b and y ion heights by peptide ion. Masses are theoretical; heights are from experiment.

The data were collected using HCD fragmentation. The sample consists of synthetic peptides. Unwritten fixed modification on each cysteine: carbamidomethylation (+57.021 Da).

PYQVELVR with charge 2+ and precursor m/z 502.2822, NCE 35
175.119 18 y1
261.123 28 b2
274.187 5 y2
387.271 15 y3
389.182 20 b3
488.250 1 b4
516.314 27 y4
615.382 57 y5
617.293 1 b5
743.441 100 y6
906.504 76 y7

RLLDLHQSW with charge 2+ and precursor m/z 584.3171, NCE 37
205.097 14 y1
270.192 1 b2
292.129 9 y2
374.727 21 b6(2+)
420.188 1 y3
438.756 21 b7(2+)
482.272 8 b8(2+)
498.303 100 b4
557.247 2 y4
611.388 76 b5
748.446 44 b6
876.505 3 b7

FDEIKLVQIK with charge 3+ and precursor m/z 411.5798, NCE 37
147.113 100 y1
260.197 66 y2
263.103 53 b2
364.755 11 y6(2+)
388.255 28 y3
392.145 23 b3
487.324 45 y4
600.408 42 y5
728.503 38 y6
746.408 6 b6
841.587 4 y7

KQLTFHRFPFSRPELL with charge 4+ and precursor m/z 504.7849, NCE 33
132.102 64 y1
245.186 5 y2
257.161 4 b2
353.535 2 b8(3+)
370.245 3 b3
456.264 6 b7(2+)
466.926 2 y11(3+)
471.293 4 b4
479.771 1 y8(2+)
515.949 3 y12(3+)
529.798 7 b8(2+)
548.304 2 b13(3+)
549.632 1 y13(3+)
587.326 1 y14(3+)
591.318 100 b14(3+)
629.013 23 b15(3+)
630.012 5 y15(3+)
631.356 5 y10(2+)
699.886 11 y11(2+)
714.414 9 y6
773.420 3 y12(2+)
823.944 8 y13(2+)
861.483 3 y7
880.486 2 y14(2+)
886.473 2 b14(2+)

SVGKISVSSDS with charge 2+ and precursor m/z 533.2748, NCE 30
106.050 24 y1
187.108 73 b2
221.077 48 y2
308.109 10 y3
372.224 6 b4
395.141 15 y4
480.753 6 b10(2+)
485.308 30 b5
572.340 19 b6
671.409 23 b7
758.441 12 b8
845.473 13 b9
879.442 100 y9
960.500 16 b10

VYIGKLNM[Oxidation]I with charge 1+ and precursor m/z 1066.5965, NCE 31
263.139 70 b2
279.137 7 y2
376.223 17 b3
393.180 12 y3
433.245 22 b4
561.340 34 b5
634.359 19 y5
674.424 100 b6
691.381 51 y6
788.466 37 b7
804.465 32 y7
935.502 14 b8

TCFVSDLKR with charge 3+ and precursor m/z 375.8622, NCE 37
175.119 98 y1
208.653 33 y3(2+)
262.086 19 b2
266.166 6 y4(2+)
303.214 64 y2
309.682 17 y5(2+)
359.216 6 y6(2+)
409.154 4 b3
416.298 87 y3
531.325 20 y4
618.357 100 y5
717.425 32 y6
864.494 4 y7